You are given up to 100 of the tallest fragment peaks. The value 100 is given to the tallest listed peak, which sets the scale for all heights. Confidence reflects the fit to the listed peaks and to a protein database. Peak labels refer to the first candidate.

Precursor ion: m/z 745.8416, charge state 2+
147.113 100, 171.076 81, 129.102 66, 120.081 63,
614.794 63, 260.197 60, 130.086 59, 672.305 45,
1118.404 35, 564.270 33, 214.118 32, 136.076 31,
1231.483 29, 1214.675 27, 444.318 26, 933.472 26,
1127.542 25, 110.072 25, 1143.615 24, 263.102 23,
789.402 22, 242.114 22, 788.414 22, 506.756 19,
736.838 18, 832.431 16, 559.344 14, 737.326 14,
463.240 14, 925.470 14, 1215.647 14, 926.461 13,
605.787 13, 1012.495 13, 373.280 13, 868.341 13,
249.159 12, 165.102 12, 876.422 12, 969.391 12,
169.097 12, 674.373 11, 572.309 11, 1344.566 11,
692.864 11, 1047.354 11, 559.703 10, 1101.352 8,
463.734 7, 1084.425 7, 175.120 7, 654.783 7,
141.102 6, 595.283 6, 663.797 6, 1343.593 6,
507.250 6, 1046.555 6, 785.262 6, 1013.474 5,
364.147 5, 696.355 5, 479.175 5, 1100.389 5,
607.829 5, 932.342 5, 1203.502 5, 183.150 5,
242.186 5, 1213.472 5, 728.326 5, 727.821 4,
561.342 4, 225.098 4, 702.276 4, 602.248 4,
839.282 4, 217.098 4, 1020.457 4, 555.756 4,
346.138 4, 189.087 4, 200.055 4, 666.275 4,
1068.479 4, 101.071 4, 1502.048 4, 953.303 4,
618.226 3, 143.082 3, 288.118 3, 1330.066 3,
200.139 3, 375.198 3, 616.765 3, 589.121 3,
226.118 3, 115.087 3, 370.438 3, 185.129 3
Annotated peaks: 147.11 -> y(1) +K, 260.20 -> y(2) +L, 373.28 -> y(3) +L, 444.32 -> y(4) +A, 559.34 -> y(5) +D, 674.37 -> y(6) +D, 788.41 -> y(7) +N, 925.47 -> y(8) +H, 463.24 -> y(8)(2+), 1012.50 -> y(9) +S, 506.76 -> y(9)(2+), 1127.54 -> y(10) +N[Deamidated], 564.27 -> y(10)(2+), 614.79 -> y(11)(2+) +T, 1343.59 -> y(12) +D, 672.31 -> y(12)(2+), 263.10 -> b(2) +FD, 364.15 -> b(3) +T, 479.18 -> b(4) +N[Deamidated], 932.34 -> b(8), 1047.35 -> b(9) +D, 1118.40 -> b(10) +A, 559.70 -> b(10)(2+), 1231.48 -> b(11) +L, 1344.57 -> b(12) +L, 129.10 -> y(1)-18, 130.09 -> y(1)-17, 242.19 -> y(2)-18, 555.76 -> y(10)-17(2+), 605.79 -> y(11)-18(2+), 663.80 -> y(12)-17(2+), 346.14 -> b(3)-18, 1100.39 -> b(10)-18, 1213.47 -> b(11)-18, 736.84 -> prec-18(2+), 737.33 -> prec-17(2+), 185.13 -> int(AL), 225.10 -> int(SH), 110.07 -> immonium H, 120.08 -> immonium F
Top candidate: FDTN[Deamidated]SHNDDALLK
Est. probability: 95%
Modified residues: deamidation on N4
Molecular formula: C63H95N17O25
Theoretical neutral mass: 1489.6685 Da
Error: +0.1 ppm
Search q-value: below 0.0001
Source protein: Somatotropin (GH1, P01241)
Residues: 172-184
Species: Homo sapiens
Neutral mass: 1489.669 Da
Stretches of unproven order: none

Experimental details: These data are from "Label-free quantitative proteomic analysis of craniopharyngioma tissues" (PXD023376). Sample source (organism): Homo sapiens. Frozen tumor tissue digested with trypsin; label-free nanoLC-MS/MS on Ultimate 3000 RSLC with EASY-Spray C18 50 cm column coupled to Q Exactive Plus, data-dependent top-15 HCD acquisition. Conditions of this sample: material: tumor tissue; clinical group: adamantinomatous craniopharyngioma. Proteolytic enzyme: trypsin. Instrument used: Q Exactive Plus. Fragmentation used: HCD.